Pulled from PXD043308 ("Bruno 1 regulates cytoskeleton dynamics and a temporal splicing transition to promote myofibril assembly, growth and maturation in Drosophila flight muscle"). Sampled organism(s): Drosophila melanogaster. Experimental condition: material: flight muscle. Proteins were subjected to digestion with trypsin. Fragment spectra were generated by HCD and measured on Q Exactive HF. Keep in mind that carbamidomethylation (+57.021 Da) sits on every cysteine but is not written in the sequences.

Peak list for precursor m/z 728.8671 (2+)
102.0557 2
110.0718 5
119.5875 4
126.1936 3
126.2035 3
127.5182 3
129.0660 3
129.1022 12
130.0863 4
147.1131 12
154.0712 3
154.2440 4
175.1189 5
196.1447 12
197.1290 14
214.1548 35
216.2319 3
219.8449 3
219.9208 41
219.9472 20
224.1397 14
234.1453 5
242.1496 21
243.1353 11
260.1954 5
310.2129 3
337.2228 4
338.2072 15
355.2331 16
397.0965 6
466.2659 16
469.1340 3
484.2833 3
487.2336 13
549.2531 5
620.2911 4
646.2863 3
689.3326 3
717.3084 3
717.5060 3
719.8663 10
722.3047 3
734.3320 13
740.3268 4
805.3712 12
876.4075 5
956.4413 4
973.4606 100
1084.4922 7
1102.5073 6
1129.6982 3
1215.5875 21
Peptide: QLLEPAANAGEESK 99%
Share of listed intensity explained: 70% | Bond coverage: 10 of 13 | Neutral mass: 1455.720 Da
Fragment annotation: immonium E at 102.0557; internal AG at 129.0660; y1-H2O+ at 129.1022; y1-NH3+ at 130.0863; y1+ at 147.1131; a2+ at 214.1548; b2-H2O+ at 224.1397; y2+ at 234.1453; b2+ at 242.1496; internal LE at 243.1353; b3-H2O+ at 337.2228; b3-NH3+ at 338.2072; b3+ at 355.2331; b4-H2O+ at 466.2659; y10++ at 487.2336; y5+ at 549.2531; y6+ at 620.2911; y7-NH3+ at 717.3084; precursor-H2O++ at 719.8663; y7+ at 734.3320; y8+ at 805.3712; y9+ at 876.4075; y10-NH3+ at 956.4413; y10+ at 973.4606; y11-H2O+ at 1084.4922; y11+ at 1102.5073; y12+ at 1215.5875